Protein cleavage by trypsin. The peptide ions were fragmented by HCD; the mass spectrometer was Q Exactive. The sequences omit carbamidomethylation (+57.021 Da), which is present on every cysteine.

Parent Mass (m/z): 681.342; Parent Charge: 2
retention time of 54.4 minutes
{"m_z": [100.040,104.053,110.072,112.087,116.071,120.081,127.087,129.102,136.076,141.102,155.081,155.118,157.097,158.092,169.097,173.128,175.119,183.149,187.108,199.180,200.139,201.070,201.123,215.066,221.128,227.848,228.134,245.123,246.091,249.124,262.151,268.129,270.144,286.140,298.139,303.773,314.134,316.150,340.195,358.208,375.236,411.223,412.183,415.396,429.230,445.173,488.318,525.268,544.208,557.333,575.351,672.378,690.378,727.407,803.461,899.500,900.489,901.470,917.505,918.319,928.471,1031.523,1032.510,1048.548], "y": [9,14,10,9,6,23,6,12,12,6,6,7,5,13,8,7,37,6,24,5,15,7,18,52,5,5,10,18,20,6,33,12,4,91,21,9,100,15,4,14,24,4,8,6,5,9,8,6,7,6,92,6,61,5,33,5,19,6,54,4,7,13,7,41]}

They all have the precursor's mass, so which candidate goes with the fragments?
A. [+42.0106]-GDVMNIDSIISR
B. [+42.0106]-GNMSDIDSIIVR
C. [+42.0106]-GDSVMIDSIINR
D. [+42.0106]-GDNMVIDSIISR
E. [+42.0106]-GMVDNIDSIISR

A, peptide [+42.0106]-GDVMNIDSIISR.

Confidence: 0.99
Marked peaks: 175.119 [y1], 262.151 [y2], 375.236 [y3], 488.318 [y4], 575.351 [y5], 690.378 [y6], 803.461 [y7], 917.505 [y8], 1048.548 [y9], 100.040 [b1], 215.066 [b2], 314.134 [b3], 445.173 [b4], 158.092 [y1-NH3], 245.123 [y2-NH3], 358.208 [y3-NH3], 899.500 [y8-H2O], 1031.523 [y9-NH3], 286.140 [a3], 173.128 [internal-SI-CO], 200.139 [internal-NI-CO], 201.123 [internal-SI], 228.134 [internal-NI], 246.091 [internal-MN], 298.139 [internal-IDS-H2O], 316.150 [internal-IDS], 104.053 [immonium M], 112.087 [immonium R-NH3]